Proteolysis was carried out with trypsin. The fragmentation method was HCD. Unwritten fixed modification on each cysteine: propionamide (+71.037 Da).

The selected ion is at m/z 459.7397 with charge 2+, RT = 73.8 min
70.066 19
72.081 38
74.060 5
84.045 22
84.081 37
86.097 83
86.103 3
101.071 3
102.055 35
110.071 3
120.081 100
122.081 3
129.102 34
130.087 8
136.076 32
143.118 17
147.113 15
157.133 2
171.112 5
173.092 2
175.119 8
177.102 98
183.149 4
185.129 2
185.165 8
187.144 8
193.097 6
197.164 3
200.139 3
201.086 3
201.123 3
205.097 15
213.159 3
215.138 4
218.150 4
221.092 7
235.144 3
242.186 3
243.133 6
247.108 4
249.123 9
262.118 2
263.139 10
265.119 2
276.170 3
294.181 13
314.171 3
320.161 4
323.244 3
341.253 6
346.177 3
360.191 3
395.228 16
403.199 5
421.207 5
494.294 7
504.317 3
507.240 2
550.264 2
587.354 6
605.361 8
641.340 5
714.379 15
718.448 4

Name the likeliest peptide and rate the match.
1. GFGYVTFK | 99%

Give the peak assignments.
147.113 -> y(1), 294.181 -> y(2), 395.228 -> y(3), 494.294 -> y(4), 714.379 -> y(6), 205.097 -> b(2), 262.118 -> b(3), 129.102 -> y(1)-H2O, 130.087 -> y(1)-NH3, 276.170 -> y(2)-H2O, 177.102 -> a(2), 193.097 -> int(GY-CO), 201.123 -> int(VT), 221.092 -> int(GY), 235.144 -> int(YV-CO), 249.123 -> int(TF), 263.139 -> int(YV), 320.161 -> int(GYV), 421.207 -> int(GYVT), 72.081 -> imm. V, 74.060 -> imm. T, 84.081 -> imm. K-NH3, 120.081 -> imm. F, 136.076 -> imm. Y